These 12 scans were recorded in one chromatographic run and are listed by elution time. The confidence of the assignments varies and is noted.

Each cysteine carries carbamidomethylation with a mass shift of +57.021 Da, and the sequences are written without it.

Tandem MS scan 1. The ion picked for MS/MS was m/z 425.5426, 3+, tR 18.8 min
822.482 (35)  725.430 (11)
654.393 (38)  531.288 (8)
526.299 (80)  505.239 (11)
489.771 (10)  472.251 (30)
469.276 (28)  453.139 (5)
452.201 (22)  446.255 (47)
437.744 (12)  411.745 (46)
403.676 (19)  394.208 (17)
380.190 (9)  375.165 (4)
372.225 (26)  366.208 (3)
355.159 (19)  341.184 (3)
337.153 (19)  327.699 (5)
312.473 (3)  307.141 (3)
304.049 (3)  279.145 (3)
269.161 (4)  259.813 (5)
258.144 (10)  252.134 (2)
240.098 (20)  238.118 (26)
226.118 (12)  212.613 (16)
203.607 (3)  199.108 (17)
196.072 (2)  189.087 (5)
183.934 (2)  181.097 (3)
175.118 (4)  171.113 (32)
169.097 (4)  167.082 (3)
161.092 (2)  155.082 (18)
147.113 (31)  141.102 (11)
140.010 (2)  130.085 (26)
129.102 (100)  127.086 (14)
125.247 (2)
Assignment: PTSS[Phospho]PAKGPPQK
Chance of being right: 95%
Other possibilities: PTS[Phospho]SPAKGPPQK, 5%
Assigned peaks for the first candidate:
127.09,internal GP-CO
129.10,y1-H2O+
130.09,y1-NH3+
141.10,internal PA-CO
147.11,y1+
155.08,internal GP
161.09,internal TS-CO
169.10,internal PA
171.11,a2+
181.10,b2-H2O+
189.09,internal TS
199.11,b2+
226.12,internal PQ
252.13,internal GPP
258.14,a3+
327.70,y6++
355.16,b4-H3PO4+
372.23,y3+
375.17,b7++
380.19,internal GPPQ
403.68,b8++
411.75,y8++
446.26,y9-H3PO4++
452.20,b9++
453.14,b4+
469.28,y4+
489.77,y10-H3PO4++
526.30,y5+
654.39,y6+
725.43,y7+
822.48,y8+

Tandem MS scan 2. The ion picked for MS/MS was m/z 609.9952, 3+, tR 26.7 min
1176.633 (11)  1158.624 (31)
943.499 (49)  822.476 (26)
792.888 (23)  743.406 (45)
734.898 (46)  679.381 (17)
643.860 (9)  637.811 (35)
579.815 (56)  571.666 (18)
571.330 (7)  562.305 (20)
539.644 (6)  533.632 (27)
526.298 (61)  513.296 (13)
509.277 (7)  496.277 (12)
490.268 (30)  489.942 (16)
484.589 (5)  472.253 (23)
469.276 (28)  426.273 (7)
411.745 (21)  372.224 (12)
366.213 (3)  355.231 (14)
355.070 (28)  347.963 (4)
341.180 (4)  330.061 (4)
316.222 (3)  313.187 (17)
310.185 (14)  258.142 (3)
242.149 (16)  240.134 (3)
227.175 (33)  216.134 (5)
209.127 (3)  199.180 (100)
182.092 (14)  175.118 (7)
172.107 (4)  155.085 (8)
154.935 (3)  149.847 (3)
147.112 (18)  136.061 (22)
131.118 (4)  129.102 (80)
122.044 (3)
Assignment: ILQAKPTSS[Phospho]PAKGPPQK
Chance of being right: 70%
Other possibilities: ILQAKPTS[Phospho]SPAKGPPQK, 20%; ILQAKPT[Phospho]SSPAKGPPQK, 10%
Assigned peaks for the first candidate:
129.10,y1-H2O+
147.11,y1+
199.18,a2+
227.18,b2+
258.14,y2-NH3+
313.19,internal LQA
355.23,b3+
372.22,y3+
411.75,y8++
426.27,b4+
469.28,y4+
526.30,y5+
637.81,y12++
792.89,y15-NH3++
822.48,y8+
1176.63,y12-H3PO4+

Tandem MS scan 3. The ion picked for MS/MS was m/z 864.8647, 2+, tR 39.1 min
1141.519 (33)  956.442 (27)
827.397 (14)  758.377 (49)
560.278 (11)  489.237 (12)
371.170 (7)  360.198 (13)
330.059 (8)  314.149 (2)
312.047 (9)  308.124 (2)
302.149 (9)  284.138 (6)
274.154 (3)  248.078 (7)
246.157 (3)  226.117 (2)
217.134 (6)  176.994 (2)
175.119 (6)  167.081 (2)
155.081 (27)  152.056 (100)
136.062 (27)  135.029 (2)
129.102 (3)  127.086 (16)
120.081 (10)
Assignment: GPFSTGQES[Phospho]PTAENAR
Chance of being right: 99%
Assigned peaks:
120.08,imm. F
127.09,a2+
155.08,b2+
175.12,y1+
246.16,y2+
274.15,a3+
284.14,b3-H2O+
302.15,b3+
360.20,y3+
371.17,b4-H2O+
489.24,y4+
560.28,y5+
758.38,y7+
827.40,y8-H3PO4+
956.44,y9-H3PO4+
1141.52,y11-H3PO4+

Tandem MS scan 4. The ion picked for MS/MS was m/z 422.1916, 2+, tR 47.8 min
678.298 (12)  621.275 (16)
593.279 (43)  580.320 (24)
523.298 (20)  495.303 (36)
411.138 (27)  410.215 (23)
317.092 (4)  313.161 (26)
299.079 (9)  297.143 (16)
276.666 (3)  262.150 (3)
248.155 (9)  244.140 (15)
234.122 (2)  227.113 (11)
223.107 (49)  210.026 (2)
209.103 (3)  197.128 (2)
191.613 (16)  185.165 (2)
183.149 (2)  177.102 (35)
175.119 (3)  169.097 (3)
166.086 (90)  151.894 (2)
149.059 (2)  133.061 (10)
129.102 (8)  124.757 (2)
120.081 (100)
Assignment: SRS[Phospho]PLGF
Chance of being right: 99%
Assigned peaks:
120.08,imm. F
166.09,y1+
223.11,y2+
227.11,b2-NH3+
244.14,b2+
262.15,b5-H3PO4++
313.16,b3-H3PO4+
410.22,b4-H3PO4+
411.14,b3+
523.30,b5-H3PO4+
580.32,b6-H3PO4+
593.28,a5+
621.28,b5+
678.30,b6+

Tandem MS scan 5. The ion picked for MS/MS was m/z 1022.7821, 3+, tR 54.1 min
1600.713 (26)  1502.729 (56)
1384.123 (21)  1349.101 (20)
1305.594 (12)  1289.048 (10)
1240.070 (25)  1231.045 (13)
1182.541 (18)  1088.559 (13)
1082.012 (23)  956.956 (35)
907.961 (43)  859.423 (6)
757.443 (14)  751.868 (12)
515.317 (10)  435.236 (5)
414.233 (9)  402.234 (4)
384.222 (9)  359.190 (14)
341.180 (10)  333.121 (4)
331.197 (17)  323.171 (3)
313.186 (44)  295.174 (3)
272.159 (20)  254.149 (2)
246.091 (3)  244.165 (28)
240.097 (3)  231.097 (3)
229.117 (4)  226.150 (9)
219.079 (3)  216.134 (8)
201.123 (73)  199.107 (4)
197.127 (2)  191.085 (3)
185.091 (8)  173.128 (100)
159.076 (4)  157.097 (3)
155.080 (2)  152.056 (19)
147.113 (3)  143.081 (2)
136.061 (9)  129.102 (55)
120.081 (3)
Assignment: SLASMNSDCSTPSKPTSES[Phospho]FDLELASPK
Chance of being right: 95%
Assigned peaks:
120.08,imm. F
129.10,y1-H2O+
147.11,y1+
157.10,y3-H2O++
159.08,internal AS
173.13,a2+
185.09,internal PS
191.09,internal SM-CO
199.11,internal TP
201.12,b2+
216.13,internal SK
219.08,internal SM
229.12,internal DL
244.17,y2+
246.09,internal MN
254.15,b3-H2O+
272.16,b3+
313.19,y3-H2O+
331.20,y3+
333.12,internal SMN
341.18,b4-H2O+
359.19,b4+
384.22,y4-H2O+
402.23,y4+
414.23,internal TPSK
515.32,y5+
751.87,y14-H3PO4++
757.44,y7+
907.96,y17-H3PO4++
956.96,y17++
1082.01,y20-H3PO4++
1088.56,y10-H3PO4+
1240.07,y23-H3PO4++
1289.05,y23++
1305.59,y24-H3PO4++
1349.10,y25-H3PO4++
1502.73,y14-H3PO4+
1600.71,y14+

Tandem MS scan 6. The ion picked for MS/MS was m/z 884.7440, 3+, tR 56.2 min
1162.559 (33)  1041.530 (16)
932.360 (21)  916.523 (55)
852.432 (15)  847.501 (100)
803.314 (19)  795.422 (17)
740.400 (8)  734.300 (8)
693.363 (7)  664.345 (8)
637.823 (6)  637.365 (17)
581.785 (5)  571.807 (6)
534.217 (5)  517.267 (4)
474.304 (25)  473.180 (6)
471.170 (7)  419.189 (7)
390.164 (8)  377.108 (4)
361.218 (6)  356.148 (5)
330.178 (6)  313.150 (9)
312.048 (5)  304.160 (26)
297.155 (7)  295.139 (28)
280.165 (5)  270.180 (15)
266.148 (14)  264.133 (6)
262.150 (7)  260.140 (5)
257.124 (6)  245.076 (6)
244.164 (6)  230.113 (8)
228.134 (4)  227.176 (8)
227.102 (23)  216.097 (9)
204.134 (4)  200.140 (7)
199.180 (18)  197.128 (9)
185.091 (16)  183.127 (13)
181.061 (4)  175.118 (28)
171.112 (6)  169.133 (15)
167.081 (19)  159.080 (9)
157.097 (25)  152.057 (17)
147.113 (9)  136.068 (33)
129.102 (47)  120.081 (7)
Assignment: PSQCSEFIQQSSMKS[Phospho]PLYLVSR
Chance of being right: 98%
Assigned peaks:
120.08,imm. F
157.10,a2+
167.08,b2-H2O+
175.12,y1+
185.09,b2+
216.10,internal SQ
257.12,internal QQ
260.14,internal MK
262.15,y2+
295.14,b3-H2O+
313.15,b3+
361.22,y3+
377.11,internal CSE
473.18,b4+
474.30,y4+
637.37,y5+
847.50,y7+
916.52,y8-H3PO4+
1041.53,y18-H3PO4++

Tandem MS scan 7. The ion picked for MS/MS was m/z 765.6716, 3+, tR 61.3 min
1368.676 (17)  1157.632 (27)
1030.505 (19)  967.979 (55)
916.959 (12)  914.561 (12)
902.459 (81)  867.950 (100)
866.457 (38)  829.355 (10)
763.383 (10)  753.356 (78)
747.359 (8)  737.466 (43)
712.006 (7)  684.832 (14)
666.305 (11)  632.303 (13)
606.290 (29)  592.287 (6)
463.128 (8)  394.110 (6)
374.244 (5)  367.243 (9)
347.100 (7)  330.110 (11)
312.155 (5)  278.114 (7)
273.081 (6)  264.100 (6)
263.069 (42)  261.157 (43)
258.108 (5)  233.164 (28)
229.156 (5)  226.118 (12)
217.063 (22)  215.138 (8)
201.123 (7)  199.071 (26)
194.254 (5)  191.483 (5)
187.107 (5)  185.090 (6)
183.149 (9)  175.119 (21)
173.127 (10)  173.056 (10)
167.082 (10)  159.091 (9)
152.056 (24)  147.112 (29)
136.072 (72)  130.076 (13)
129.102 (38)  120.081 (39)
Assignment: M[Oxidation]DMS[Phospho]PLRPQNYLFGCELK
Chance of being right: 90%
Assigned peaks:
120.08,imm. F
129.10,y1-H2O+
147.11,y1+
199.07,b2-CH4SO+
226.12,internal PQ
233.16,internal LF-CO
261.16,internal LF
263.07,b2+
278.11,internal NY
330.11,b3-CH4SO+
347.10,internal GCE
367.24,internal PLR
394.11,b3+
463.13,b4-H3PO4+
606.29,y5+
666.31,b11-H3PO4++
684.83,y11++
753.36,y6+
867.95,y14++
902.46,y15-H3PO4++
967.98,y16-H3PO4++
1368.68,y11+

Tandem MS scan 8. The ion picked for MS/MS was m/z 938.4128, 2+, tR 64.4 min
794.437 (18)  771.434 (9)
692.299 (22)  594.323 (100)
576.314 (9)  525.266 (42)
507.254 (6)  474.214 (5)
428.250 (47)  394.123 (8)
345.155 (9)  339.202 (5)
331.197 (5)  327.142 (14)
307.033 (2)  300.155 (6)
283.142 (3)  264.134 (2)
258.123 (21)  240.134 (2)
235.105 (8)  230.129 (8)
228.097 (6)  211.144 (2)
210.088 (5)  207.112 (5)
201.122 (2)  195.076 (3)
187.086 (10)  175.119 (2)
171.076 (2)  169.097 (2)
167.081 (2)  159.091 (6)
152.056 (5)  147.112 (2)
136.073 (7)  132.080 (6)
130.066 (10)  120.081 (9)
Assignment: AWSFYDDVTVPS[Phospho]PPSK
Chance of being right: 90%
Assigned peaks:
120.08,imm. F
147.11,y1+
159.09,imm. W
201.12,internal VT
207.11,internal SF-CO
230.13,a2+
235.11,internal SF
258.12,b2+
327.14,b3-H2O+
331.20,y3+
345.16,b3+
394.12,internal YDD
428.25,y4+
474.21,b4-H2O+
594.32,y6-H3PO4+
692.30,y6+
794.44,y8-H3PO4+

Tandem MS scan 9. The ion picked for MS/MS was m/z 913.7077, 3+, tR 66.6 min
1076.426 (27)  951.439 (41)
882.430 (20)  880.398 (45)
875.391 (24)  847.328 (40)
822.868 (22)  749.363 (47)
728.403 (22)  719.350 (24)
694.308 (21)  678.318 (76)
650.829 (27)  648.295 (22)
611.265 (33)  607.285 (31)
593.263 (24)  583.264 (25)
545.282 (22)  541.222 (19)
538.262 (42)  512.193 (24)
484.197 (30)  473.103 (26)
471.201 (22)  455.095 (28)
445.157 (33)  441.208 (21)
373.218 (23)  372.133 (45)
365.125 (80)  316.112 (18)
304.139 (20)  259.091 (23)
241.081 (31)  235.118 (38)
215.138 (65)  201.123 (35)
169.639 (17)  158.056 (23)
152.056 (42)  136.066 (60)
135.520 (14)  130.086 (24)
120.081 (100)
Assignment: CFGFVTYSNVEEADAAMAAS[Phospho]PHAVD
Chance of being right: 90%
Assigned peaks:
120.08,imm. F
201.12,internal VT
235.12,internal PH
241.08,internal EE-H2O
259.09,internal EE
316.11,internal EAD
365.13,b3+
441.21,y4+
445.16,internal EEAD
484.20,a4+
512.19,b4+
538.26,y5+
583.26,a5+
593.26,b5-H2O+
607.29,y6-H3PO4+
611.27,b5+
678.32,y7-H3PO4+
694.31,b6-H2O+
749.36,y8-H3PO4+
847.33,y8+
875.39,b7+
880.40,y9-H3PO4+
951.44,y10-H3PO4+

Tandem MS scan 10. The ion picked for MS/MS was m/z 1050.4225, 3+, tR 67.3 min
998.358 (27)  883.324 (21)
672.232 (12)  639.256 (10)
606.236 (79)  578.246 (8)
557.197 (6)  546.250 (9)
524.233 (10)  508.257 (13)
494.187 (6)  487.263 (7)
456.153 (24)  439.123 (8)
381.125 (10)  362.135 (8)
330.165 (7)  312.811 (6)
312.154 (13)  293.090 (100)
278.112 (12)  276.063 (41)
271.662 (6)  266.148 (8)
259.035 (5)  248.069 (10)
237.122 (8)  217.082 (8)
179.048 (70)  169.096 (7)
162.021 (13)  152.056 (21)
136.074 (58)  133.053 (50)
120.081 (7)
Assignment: GRS[Phospho]PQPPAEEDEDDFDDTLVAIDTYNC
Chance of being right: 90%
Assigned peaks:
120.08,imm. F
136.07,imm. Y
169.10,internal PA
179.05,y1+
217.08,internal DT
266.15,internal PPA
276.06,y2-NH3+
278.11,internal YN
293.09,y2+
312.15,internal DTL-H2O
330.17,internal DTL
381.13,b3+
439.12,y3-NH3+
456.15,y3+
494.19,internal DTYN
508.26,b5-H3PO4+
524.23,internal PPAEE
557.20,y4+
578.25,a5+
606.24,b5+
639.26,internal PPAEED
672.23,y5+

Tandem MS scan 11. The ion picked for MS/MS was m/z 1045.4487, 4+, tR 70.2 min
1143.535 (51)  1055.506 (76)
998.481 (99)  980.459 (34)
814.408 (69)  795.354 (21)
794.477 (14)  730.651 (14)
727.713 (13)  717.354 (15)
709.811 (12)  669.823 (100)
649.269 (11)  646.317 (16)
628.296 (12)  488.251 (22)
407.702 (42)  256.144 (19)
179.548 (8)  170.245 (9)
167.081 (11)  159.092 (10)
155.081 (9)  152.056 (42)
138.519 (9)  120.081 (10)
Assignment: unassigned

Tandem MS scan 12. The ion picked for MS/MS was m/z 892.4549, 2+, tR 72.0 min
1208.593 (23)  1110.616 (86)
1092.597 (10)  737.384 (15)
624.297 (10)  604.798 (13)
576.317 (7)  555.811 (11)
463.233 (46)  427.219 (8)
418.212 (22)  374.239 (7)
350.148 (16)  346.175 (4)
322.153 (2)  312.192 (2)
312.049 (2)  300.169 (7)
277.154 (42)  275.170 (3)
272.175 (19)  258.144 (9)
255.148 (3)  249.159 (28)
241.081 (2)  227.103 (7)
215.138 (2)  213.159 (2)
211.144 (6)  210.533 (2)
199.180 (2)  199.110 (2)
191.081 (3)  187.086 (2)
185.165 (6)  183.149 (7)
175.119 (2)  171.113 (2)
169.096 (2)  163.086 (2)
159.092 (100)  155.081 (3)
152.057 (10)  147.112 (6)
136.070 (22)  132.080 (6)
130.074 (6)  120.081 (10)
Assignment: IYWLPLTDS[Phospho]QIVQK
Chance of being right: 60%
Other possibilities: IYWLPLT[Phospho]DSQIVQK, 25%
Assigned peaks for the first candidate:
147.11,y1+
159.09,imm. W
183.15,internal LP-CO
185.17,internal IV-CO
211.14,internal LP
213.16,internal IV
215.14,internal LT
249.16,a2+
258.14,y2-NH3+
272.18,internal WL-CO
275.17,y2+
277.15,b2+
300.17,internal WL
312.19,internal PLT
322.15,internal YW-CO
350.15,internal YW
374.24,y3+
427.22,internal PLTD
463.23,b3+
555.81,y10-H3PO4++
576.32,b4+
604.80,y10++
1110.62,y10-H3PO4+
1208.59,y10+

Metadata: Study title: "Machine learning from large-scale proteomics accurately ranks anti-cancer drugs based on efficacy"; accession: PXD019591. Species: Homo sapiens. Recorded for this sample: material: cancer cell line. The digest was prepared with trypsin. The experiment used Q Exactive Plus as its mass spectrometer.